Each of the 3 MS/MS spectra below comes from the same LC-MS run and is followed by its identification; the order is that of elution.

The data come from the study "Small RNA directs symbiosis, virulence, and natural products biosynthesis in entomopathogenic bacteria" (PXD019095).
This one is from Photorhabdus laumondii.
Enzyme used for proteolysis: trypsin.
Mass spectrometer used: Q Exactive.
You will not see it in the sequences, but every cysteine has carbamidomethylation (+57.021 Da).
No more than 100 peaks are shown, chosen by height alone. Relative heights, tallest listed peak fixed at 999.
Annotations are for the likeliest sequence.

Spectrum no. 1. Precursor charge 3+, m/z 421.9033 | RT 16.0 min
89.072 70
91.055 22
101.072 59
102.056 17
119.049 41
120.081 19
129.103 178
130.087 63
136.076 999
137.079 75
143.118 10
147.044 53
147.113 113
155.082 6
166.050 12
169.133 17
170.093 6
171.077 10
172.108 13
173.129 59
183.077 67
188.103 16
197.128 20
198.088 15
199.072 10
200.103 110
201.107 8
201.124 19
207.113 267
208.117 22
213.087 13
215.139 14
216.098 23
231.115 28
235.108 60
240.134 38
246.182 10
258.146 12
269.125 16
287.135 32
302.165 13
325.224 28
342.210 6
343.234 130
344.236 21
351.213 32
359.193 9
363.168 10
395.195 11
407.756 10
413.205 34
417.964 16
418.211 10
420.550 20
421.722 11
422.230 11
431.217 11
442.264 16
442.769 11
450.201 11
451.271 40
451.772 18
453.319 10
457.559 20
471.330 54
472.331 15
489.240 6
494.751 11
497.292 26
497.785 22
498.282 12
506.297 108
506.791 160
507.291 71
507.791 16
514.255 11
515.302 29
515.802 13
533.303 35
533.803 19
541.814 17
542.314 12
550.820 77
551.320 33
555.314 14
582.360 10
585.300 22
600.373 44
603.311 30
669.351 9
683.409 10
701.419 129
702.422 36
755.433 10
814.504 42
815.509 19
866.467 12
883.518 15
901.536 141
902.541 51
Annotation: y1+ 147.113, y2+ 246.182, y3+ 343.234, y4+ 471.330, y5+ 600.373, y6+ 701.419, y6++ 351.213, y7+ 814.504, y7++ 407.756, y8+ 901.536, y8++ 451.271, y9++ 515.302, y10++ 550.820, b2+ 235.108, b3+ 363.168, b4+ 450.201, y1-H2O+ 129.103, y1-NH3+ 130.087, y3-H2O+ 325.224, y4-H2O+ 453.319, y5-H2O+ 582.360, y6-H2O+ 683.409, y6-H2O++ 342.210, y8-H2O+ 883.518, y8-H2O++ 442.264, y9-H2O++ 506.297, y9-NH3++ 506.791, y10-H2O++ 541.814, a2+ 207.113, int. PV-CO 169.133, int. AQ-CO 172.108, int. SL-CO 173.129, int. QS-CO 188.103, int. PV 197.128, int. QS-H2O 198.088, int. AQ 200.103, int. SL 201.124, int. LT 215.139, int. QS 216.098, int. EK-H2O 240.134, int. EK 258.146, int. AQS-H2O 269.125, int. AQS 287.135, int. TEK 359.193, int. SLTE 431.217, immonium Q 101.072, immonium E 102.056, immonium Y 136.076, immonium Y isotope 137.079, int. AQ isotope 201.107, a2+ isotope 208.117, y3+ isotope 344.236, y8-H2O++ isotope 442.769, y8++ isotope 451.772, y4+ isotope 472.331, y9-NH3++ isotope 507.291, y9-NH3++ 2nd isotope 507.791, y9++ isotope 515.802, y10-H2O++ isotope 542.314, y10++ isotope 551.320, y6+ isotope 702.422, y7+ isotope 815.509, y8+ isotope 902.541
Suggested sequence: YAQSLTEKPVK [firm, 99%]

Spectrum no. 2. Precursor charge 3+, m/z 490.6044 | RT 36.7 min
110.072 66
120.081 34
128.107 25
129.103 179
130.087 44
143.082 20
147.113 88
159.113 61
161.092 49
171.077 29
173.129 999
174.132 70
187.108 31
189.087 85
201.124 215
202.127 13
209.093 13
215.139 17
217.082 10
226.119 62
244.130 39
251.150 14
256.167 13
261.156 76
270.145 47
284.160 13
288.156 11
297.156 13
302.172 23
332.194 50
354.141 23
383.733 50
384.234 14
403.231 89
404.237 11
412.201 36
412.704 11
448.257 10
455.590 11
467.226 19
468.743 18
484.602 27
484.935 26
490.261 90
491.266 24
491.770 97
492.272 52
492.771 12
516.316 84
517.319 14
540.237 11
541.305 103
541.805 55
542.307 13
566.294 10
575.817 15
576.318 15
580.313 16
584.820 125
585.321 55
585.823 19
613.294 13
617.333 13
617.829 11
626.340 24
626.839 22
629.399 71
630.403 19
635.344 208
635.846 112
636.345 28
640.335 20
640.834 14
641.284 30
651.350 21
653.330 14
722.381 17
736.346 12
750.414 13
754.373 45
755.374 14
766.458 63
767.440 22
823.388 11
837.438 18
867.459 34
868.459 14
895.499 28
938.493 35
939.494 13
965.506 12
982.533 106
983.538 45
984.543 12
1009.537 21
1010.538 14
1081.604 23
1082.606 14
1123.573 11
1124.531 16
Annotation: y1+ 147.113, y2+ 261.156, y3+ 332.194, y4+ 403.231, y5+ 516.316, y6+ 629.399, y7+ 766.458, y7++ 383.733, y8+ 895.499, y8++ 448.257, y9+ 982.533, y10+ 1081.604, y10++ 541.305, y11++ 584.820, y12++ 635.344, b2+ 201.124, b3+ 302.172, y1-H2O+ 129.103, y1-NH3+ 130.087, y2-NH3+ 244.130, y9-NH3+ 965.506, y11-H2O++ 575.817, y12-H2O++ 626.340, b3-H2O+ 284.160, b8-H2O+ 823.388, b8-H2O++ 412.201, b9-H2O++ 468.743, a2+ 173.129, prec-H2O+++ 484.602, int. AA 143.082, int. SV-CO 159.113, int. TS-CO 161.092, int. TS-H2O 171.077, int. SV 187.108, int. TS 189.087, int. LT 215.139, int. SE 217.082, int. HL 251.150, int. LAA 256.167, int. TSV-H2O 270.145, int. TSV 288.156, int. SEH 354.141, int. SEHL 467.226, immonium H 110.072, a2+ isotope 174.132, b2+ isotope 202.127, y7++ isotope 384.234, y4+ isotope 404.237, b8-H2O++ isotope 412.704, prec-H2O+++ isotope 484.935, y5+ isotope 517.319, y10++ isotope 541.805, y10++ 2nd isotope 542.307, y11-H2O++ isotope 576.318, y11++ isotope 585.321, y11++ 2nd isotope 585.823, y12-H2O++ isotope 626.839, y6+ isotope 630.403, y12++ isotope 635.846, y12++ 2nd isotope 636.345, y9+ isotope 983.538, y9+ 2nd isotope 984.543, y10+ isotope 1082.606
Suggested sequence: SLTSVSEHLLAANK [firm, 99%]

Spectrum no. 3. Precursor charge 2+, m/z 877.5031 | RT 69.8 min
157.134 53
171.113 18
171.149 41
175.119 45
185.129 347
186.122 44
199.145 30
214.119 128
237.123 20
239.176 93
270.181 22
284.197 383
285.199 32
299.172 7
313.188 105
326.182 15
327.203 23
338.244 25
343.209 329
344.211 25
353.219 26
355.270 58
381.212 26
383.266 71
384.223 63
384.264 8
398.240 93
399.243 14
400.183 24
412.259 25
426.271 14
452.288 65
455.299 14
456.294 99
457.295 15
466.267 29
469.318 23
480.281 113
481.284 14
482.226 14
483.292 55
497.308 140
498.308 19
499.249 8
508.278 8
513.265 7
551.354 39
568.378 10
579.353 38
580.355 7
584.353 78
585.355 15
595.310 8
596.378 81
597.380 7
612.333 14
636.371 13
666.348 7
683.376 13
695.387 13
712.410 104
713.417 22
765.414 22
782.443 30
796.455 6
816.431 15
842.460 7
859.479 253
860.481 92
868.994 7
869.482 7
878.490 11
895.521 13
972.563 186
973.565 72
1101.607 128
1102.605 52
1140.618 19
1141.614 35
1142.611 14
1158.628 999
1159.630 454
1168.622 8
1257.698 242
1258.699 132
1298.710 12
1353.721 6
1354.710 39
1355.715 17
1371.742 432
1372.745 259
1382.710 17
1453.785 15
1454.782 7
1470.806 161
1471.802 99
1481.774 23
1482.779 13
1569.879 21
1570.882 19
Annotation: y1+ 175.119, y3+ 343.209, y4+ 456.294, y5+ 584.353, y6+ 712.410, y7+ 859.479, y8+ 972.563, y9+ 1101.607, y10+ 1158.628, y11+ 1257.698, y12+ 1371.742, y13+ 1470.806, y14+ 1569.879, b2+ 185.129, b3+ 284.197, b4+ 383.266, b5+ 497.308, b6+ 596.378, b8+ 782.443, b9+ 895.521, b12+ 1298.710, y3-NH3+ 326.182, y6-NH3+ 695.387, y7-NH3+ 842.460, y10-H2O+ 1140.618, y12-H2O+ 1353.721, y12-NH3+ 1354.710, y13-NH3+ 1453.785, b5-NH3+ 480.281, b6-NH3+ 579.353, b7-NH3+ 636.371, b8-NH3+ 765.414, a2+ 157.134, a4+ 355.270, a5+ 469.318, a6+ 568.378, prec-NH3++ 868.994, int. AV 171.113, int. VV-CO 171.149, int. VN-CO 186.122, int. VV 199.145, int. VN 214.119, int. AVV 270.181, int. VVN 313.188, int. AVVN 384.223, int. NVGE 400.183, int. VVNV 412.259, b3+ isotope 285.199, y3+ isotope 344.211, b4+ isotope 384.264, y4+ isotope 457.295, b5-NH3+ isotope 481.284, b5+ isotope 498.308, b6-NH3+ isotope 580.355, y5+ isotope 585.355, b6+ isotope 597.380, y6+ isotope 713.417, y7+ isotope 860.481, prec-NH3++ isotope 869.482, y8+ isotope 973.565, y9+ isotope 1102.605, y10+ isotope 1159.630, y11+ isotope 1258.699, y12-NH3+ isotope 1355.715, y12+ isotope 1372.745, y13-NH3+ isotope 1454.782, y13+ isotope 1471.802, y14+ isotope 1570.882
Suggested sequence: IAVVNVGEIFQQLPAR [firm, 99%]